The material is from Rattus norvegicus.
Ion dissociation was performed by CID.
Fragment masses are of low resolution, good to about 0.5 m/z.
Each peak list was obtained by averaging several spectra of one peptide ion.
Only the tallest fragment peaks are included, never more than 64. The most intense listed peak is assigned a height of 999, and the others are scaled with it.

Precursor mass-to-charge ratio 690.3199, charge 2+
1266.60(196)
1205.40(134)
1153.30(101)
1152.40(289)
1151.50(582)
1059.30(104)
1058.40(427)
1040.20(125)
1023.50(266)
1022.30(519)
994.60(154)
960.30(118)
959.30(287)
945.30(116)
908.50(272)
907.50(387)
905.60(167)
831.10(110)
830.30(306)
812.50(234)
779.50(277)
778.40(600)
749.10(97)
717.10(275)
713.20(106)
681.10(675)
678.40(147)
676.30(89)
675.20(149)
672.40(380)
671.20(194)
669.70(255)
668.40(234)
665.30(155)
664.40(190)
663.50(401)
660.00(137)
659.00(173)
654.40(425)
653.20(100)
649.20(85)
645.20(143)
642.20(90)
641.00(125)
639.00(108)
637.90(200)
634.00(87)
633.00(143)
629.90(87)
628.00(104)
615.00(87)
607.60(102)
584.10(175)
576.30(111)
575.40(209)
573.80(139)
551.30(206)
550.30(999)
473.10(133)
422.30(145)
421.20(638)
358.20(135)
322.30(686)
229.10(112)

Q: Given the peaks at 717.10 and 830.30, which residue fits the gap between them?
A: A difference of 113.20 is observed; it matches leucine or isoleucine (L/I), residue mass 113.08.

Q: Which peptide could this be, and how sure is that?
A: IDEDEDLEVFR - confident, 99%

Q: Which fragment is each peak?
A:
y4: 550.30
y2: 322.30
precursor-H2O++: 681.10
y3: 421.20
y6: 778.40
y9: 1151.50
y8: 1022.30
b9: 1058.40
y5: 663.50
y7: 907.50
b7: 830.30
y9 isotope: 1152.40
b8: 959.30
y6 isotope: 779.50
b6: 717.10
y7 isotope: 908.50
y4 isotope: 551.30
y10: 1266.60
y5 isotope: 664.40
b5-H2O: 584.10
y3 isotope: 422.30
b3: 358.20
b10: 1205.40
b4: 473.10
b8 isotope: 960.30
b2: 229.10
b9 isotope: 1059.30

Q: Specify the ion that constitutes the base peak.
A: Peak at m/z 550.30, assigned y4: the last 4 residues (EVFR), charge 1+.

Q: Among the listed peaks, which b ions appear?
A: b2, b3, b4, b6, b7, b8, b9 and b10.

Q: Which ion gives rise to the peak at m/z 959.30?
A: Peak m/z 959.30 -> b8: the first 8 residues (IDEDEDLE), charge 1+.

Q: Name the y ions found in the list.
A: y2, y3, y4, y5, y6, y7, y8, y9 and y10.